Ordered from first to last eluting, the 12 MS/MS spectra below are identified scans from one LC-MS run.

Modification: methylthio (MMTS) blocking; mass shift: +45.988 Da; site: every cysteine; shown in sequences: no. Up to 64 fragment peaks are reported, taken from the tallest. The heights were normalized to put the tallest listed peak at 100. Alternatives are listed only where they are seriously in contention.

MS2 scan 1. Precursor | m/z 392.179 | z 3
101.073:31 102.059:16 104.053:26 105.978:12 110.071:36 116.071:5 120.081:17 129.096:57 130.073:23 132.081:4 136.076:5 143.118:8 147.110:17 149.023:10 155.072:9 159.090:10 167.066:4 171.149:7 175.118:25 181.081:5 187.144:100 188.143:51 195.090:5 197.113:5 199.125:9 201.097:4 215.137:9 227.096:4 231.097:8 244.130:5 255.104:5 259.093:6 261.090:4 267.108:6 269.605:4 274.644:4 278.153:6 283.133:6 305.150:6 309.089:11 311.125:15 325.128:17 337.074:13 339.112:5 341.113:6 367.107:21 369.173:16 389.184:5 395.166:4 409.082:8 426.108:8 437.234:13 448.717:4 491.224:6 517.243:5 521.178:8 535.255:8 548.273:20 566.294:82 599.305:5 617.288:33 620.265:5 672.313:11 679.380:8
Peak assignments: 104.05: immonium M | 110.07: immonium H | 261.09: b2 | 278.15: y2 | 389.18: y3-NH3 | 448.72: y7-H2O 2+ | 517.24: y4-H2O | 535.26: y4 | 672.31: y5
Rank 1: MEEIHEQMK (probable)
Monoisotopic mass: 1173.5158 Da

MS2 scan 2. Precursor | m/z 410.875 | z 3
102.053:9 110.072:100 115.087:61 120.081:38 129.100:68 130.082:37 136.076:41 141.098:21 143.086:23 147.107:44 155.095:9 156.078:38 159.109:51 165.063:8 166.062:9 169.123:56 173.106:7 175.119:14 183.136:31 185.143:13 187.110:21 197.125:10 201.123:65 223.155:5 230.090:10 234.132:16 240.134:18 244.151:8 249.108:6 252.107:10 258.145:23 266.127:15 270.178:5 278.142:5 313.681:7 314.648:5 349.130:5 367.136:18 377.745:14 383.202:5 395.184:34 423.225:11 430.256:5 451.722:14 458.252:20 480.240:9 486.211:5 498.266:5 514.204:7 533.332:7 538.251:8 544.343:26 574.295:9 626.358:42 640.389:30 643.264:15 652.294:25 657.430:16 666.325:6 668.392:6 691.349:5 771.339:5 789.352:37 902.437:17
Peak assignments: 110.07: immonium H | 115.09: a2 | 120.08: immonium F | 258.15: y2-H2O | 367.14: internal-HND | 395.18: y6 2+ | 423.23: y3 | 451.72: y7 2+ | 514.20: internal-HNDF | 538.25: y4 | 652.29: y5 | 771.34: y6-H2O | 789.35: y6 | 902.44: y7
Rank 1: AASVIHNDFEK (secure)
Monoisotopic mass: 1229.6041 Da

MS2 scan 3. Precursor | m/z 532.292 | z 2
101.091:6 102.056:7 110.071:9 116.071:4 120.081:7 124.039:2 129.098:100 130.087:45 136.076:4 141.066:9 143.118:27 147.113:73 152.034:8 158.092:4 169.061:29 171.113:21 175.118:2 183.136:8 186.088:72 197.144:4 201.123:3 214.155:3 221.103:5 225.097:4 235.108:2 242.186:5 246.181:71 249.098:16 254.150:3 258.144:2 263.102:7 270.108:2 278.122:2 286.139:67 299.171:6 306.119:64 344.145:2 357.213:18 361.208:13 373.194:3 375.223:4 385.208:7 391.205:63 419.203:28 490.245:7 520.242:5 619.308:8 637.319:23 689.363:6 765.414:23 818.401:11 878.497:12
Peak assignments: 102.06: immonium E | 120.08: immonium F | 130.09: y1-NH3 | 147.11: y1 | 158.09: a2 | 169.06: b2-NH3 | 186.09: b2 | 235.11: internal-FD-CO | 242.19: internal-IK | 246.18: y2 | 263.10: internal-FD | 299.17: b3 | 344.15: internal-DEV | 357.21: y3-H2O | 375.22: y3 | 490.25: y4 | 520.24: internal-KFDE | 619.31: y5-H2O | 637.32: y5 | 689.36: b6 | 765.41: y6 | 818.40: b7 | 878.50: y7
Rank 1: GQIKFDEVK (secure)
Monoisotopic mass: 1062.5710 Da

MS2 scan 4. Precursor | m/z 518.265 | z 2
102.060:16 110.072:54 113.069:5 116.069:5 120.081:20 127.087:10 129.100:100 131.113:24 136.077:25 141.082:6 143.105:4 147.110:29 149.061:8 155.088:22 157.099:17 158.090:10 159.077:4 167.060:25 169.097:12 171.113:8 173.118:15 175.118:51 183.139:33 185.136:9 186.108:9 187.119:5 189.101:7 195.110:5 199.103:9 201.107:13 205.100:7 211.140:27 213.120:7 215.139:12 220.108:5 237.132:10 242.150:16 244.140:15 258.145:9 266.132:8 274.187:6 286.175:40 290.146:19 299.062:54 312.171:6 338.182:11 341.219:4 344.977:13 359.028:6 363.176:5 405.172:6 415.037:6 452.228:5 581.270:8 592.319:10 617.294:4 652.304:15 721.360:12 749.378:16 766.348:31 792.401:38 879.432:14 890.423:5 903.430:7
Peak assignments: 129.10: a2 | 136.08: immonium Y | 157.10: b2 | 158.09: y1-NH3 | 175.12: y1 | 338.18: y2 | 581.27: y4 | 652.30: y5 | 766.35: y6 | 879.43: y7
Rank 1: GVINANEYR (secure)
Monoisotopic mass: 1034.5145 Da

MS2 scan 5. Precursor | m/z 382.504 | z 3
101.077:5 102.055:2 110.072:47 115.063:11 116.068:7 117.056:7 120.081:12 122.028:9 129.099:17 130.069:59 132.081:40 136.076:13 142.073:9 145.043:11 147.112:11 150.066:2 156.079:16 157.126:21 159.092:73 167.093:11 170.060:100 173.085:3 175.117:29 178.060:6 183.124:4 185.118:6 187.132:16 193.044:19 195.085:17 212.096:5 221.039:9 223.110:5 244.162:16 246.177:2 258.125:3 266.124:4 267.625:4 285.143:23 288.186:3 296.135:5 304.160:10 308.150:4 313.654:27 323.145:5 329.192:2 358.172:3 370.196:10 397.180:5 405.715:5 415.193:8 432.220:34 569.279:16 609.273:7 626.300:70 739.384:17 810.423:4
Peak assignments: 102.06: immonium E | 110.07: immonium H | 159.09: immonium W | 175.12: y1 | 266.12: internal-HQ | 285.14: y4 2+ | 304.16: y2 | 313.65: y5 2+ | 323.15: internal-GHQ | 370.20: y6 2+ | 405.72: y7 2+ | 415.19: y3-NH3 | 432.22: y3 | 569.28: y4 | 609.27: y5-NH3 | 626.30: y5 | 739.38: y6 | 810.42: y7
Rank 1: WCAIGHQER (secure)
Monoisotopic mass: 1144.4906 Da

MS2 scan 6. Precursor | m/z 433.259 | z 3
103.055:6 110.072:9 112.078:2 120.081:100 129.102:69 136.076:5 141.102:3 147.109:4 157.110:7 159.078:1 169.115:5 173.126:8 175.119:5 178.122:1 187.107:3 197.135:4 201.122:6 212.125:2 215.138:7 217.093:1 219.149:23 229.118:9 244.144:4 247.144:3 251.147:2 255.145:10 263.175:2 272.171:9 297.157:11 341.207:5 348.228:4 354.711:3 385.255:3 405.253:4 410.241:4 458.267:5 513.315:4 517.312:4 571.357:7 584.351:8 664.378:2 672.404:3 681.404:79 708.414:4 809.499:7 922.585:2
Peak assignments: 120.08: immonium F | 157.11: y1-H2O | 175.12: y1 | 201.12: internal-VE-CO | 219.15: a2 | 229.12: internal-VE | 247.14: b2 | 255.15: y2-NH3 | 272.17: y2 | 297.16: internal-PAQ | 341.21: y6 2+ | 385.26: y3 | 405.25: y7 2+ | 410.24: internal-PAQL | 513.32: y4 | 517.31: y9-H2O 2+ | 584.35: y5 | 664.38: y6-NH3 | 681.40: y6 | 809.50: y7 | 922.59: y8
Rank 1: FVELKPAQLPR (secure)
Monoisotopic mass: 1296.7554 Da

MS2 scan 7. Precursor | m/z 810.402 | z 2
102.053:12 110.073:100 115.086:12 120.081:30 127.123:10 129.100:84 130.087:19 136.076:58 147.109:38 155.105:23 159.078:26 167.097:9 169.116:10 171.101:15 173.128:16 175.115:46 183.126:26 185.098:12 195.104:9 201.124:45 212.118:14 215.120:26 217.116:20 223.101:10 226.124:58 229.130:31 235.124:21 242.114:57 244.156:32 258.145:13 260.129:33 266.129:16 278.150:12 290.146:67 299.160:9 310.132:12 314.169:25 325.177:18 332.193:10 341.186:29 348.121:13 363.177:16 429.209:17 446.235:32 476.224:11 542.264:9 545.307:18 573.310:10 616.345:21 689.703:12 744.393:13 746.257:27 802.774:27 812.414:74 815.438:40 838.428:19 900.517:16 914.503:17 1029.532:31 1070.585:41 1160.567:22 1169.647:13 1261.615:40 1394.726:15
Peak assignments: 130.09: y1-NH3 | 159.08: b2 | 201.12: y2-NH3 | 242.11: b3-H2O | 258.15: internal-GTV | 260.13: b3 | 332.19: y3 | 341.19: b4-H2O | 348.12: internal-TMD | 429.21: y4-NH3 | 446.24: y4 | 545.31: y5 | 616.35: y6 | 744.39: y7 | 815.44: y8 | 914.50: y9 | 1029.53: y10 | 1160.57: y11 | 1261.62: y12
Rank 1: TGTVTMDVAQAVNNAK (secure)
Monoisotopic mass: 1618.7985 Da

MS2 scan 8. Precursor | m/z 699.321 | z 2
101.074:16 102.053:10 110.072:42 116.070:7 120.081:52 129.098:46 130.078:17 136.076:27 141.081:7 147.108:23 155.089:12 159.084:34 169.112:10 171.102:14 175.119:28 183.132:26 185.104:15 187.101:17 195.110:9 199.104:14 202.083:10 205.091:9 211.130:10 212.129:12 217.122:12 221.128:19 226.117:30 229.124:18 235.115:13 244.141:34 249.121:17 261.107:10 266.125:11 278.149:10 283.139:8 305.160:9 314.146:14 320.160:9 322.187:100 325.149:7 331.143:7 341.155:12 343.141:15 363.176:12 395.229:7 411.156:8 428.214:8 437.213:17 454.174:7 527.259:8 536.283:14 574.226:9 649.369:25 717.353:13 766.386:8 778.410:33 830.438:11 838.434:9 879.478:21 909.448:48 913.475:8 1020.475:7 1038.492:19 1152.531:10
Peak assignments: 120.08: immonium F | 175.12: y1 | 305.16: y2-NH3 | 322.19: y2 | 437.21: y3 | 536.28: y4 | 649.37: y5 | 778.41: y6 | 909.45: y7 | 1020.48: y8-H2O | 1038.49: y8 | 1152.53: y9
Rank 1: TGSNEMELVDFR (secure)
Monoisotopic mass: 1396.6293 Da

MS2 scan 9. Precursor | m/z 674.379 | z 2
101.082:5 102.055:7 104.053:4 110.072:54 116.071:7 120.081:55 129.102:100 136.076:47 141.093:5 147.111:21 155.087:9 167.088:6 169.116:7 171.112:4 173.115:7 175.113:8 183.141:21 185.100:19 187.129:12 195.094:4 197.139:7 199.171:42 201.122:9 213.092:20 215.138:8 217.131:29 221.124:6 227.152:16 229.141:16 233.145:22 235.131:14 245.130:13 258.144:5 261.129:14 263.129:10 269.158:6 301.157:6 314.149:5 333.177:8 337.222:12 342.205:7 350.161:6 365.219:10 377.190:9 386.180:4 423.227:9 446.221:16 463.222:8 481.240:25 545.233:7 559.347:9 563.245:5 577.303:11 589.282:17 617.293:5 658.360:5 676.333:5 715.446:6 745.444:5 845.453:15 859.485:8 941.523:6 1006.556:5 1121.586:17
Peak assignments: 120.08: immonium F | 129.10: y1-H2O | 147.11: y1 | 201.12: y2-NH3 | 333.18: y3 | 342.21: b3 | 559.35: y5 | 745.44: y7 | 859.49: y8 | 1006.56: y9 | 1121.59: y10
Rank 1: IIDFNSVIIDAK (secure)
Monoisotopic mass: 1346.7446 Da

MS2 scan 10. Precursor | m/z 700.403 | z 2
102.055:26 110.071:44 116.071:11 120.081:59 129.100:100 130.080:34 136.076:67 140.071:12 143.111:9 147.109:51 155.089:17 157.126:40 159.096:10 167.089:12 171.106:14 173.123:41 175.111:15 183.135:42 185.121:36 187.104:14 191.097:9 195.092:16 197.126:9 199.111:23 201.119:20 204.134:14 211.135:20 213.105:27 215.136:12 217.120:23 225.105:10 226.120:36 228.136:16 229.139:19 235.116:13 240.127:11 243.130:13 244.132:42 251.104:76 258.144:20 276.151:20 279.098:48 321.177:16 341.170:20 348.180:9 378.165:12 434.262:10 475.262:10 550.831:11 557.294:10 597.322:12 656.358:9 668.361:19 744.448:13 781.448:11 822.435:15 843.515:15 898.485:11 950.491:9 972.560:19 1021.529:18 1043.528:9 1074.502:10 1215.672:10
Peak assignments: 102.06: immonium E | 129.10: y1-H2O | 258.14: y2-H2O | 276.15: y2 | 550.83: y9 2+ | 557.29: b5 | 656.36: b6 | 744.45: y6 | 843.52: y7 | 898.49: b8 | 972.56: y8 | 1215.67: y10
Rank 1: ALDKEVLELLEK (probable)
Monoisotopic mass: 1398.7970 Da
Likely also present: DYVAQFEASALGK, charge 2, m/z 699.85; its peaks: 204.13: y2 | 279.10: b2 | 378.17: b3 | 822.44: y8 | 950.49: y9 | 1021.53: y10

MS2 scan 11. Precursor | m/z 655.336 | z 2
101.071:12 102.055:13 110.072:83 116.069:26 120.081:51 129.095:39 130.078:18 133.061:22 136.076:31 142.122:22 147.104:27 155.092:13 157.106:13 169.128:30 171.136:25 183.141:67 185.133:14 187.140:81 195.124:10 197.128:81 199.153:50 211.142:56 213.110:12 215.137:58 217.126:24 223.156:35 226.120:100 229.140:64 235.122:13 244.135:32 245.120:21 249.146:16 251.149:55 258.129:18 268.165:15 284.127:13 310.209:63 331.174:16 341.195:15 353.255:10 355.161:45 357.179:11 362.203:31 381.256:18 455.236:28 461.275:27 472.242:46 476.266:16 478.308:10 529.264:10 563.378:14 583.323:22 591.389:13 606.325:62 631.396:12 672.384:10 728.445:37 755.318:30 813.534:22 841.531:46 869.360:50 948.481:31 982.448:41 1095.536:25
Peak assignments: 101.07: immonium Q | 120.08: immonium F | 197.13: b2-H2O | 215.14: b2 | 310.21: b3-H2O | 362.20: y3 | 606.33: y5 | 755.32: y6 | 869.36: y7 | 948.48: b8 | 982.45: y8 | 1095.54: y9
Rank 1: ITLLNCPFSQK (secure)
Monoisotopic mass: 1308.6570 Da

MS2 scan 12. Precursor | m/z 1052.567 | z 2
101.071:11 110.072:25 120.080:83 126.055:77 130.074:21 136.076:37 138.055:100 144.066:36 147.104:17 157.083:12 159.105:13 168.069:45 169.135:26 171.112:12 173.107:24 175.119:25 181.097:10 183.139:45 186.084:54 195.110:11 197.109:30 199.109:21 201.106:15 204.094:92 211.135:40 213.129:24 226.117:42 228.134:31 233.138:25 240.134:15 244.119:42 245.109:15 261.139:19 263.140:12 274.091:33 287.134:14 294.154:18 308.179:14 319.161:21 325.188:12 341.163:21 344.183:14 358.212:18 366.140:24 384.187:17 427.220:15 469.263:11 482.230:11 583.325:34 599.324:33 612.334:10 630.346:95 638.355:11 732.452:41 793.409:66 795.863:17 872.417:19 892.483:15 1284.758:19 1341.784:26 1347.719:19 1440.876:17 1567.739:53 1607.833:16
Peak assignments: 120.08: immonium F | 136.08: immonium Y | 287.13: b3 | 319.16: y3 | 325.19: internal-NPI | 358.21: internal-PIF | 384.19: b4 | 427.22: internal-PTLD | 612.33: y6-H2O | 630.35: y6 | 793.41: y7 | 892.48: y8 | 1347.72: y12
Rank 1: TANPIFLDNIIVYPTLDGK (probable)
Monoisotopic mass: 2103.1252 Da

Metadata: The sample under study is from Campylobacter jejuni subsp. jejuni 81116. Experimental condition: strain: 81116; genome: CP000814; material: cells; extract: periplasmic proteins (osmotic shock, TCA precipitation); medium: BHI with 5% fetal bovine serum; time: 16-18 h; setting: microaerobic, 37 °C. The proteins had been digested by trypsin. The peptides were measured on Q Exactive.